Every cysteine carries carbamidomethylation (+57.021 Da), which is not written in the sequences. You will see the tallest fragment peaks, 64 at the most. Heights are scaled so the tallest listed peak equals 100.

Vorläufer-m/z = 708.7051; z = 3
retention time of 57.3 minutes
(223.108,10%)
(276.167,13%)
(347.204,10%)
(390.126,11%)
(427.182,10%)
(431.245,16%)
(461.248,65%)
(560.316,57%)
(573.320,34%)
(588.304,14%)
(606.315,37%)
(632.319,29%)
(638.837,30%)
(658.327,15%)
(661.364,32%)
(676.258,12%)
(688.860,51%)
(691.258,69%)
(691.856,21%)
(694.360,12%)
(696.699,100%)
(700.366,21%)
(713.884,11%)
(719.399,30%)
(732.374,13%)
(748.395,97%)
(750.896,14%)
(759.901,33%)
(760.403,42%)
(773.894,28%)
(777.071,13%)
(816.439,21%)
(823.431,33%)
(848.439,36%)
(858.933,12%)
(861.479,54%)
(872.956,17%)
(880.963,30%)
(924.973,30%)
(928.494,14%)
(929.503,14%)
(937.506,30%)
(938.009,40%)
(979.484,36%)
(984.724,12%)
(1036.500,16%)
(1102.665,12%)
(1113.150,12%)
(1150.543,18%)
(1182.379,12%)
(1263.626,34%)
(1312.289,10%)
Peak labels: 276.167 y2 +TR | 347.204 y3 +A | 461.248 y4 +N | 560.316 y5 +V | 661.364 y6 +T | 748.395 y7 +S | 861.479 y8 +L | 431.245 y8 2+ | 573.320 y12 2+ | 638.837 y13 2+ +M | 759.901 y15 2+ +LE | 816.439 y16 2+ +I | 880.963 y17 2+ +E | 937.506 y18 2+ +L | 606.315 b5 | 719.399 b6 +L | 848.439 b7 +E | 979.484 b8 +M | 1036.500 b9 +G | 1150.543 b11 +GG | 1263.626 b12 +I | 694.360 y14-H2O 2+ | 750.896 y15-H2O 2+ | 928.494 y18-H2O 2+ | 588.304 b5-H2O | 223.108 a2 | 760.403 y15 2+ 13C | 938.009 y18 2+ 13C
Best candidate: SYLEILEMGGGILSTVNATR (high, 99%)
Mods: none
Formula: C92H154N24O31S
Theoretical neutral mass: 2123.0933 Da
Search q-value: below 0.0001
Precursor neutral mass: 2123.093 Da
Order not shown by the fragments: S1-Y2, T19-R20

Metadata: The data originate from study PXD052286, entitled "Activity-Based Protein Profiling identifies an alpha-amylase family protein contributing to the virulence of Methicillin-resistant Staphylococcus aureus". Organism(s): Staphylococcus aureus. Experimental condition: strain: USA300 JE2; material: cells; medium: tryptic soy agar with 100 mM MgCl2; time: 24 h growth; extract: streptavidin enrichment of probe-labelled proteins. Enzyme: trypsin. Spectra were recorded on LTQ Orbitrap using CID fragmentation.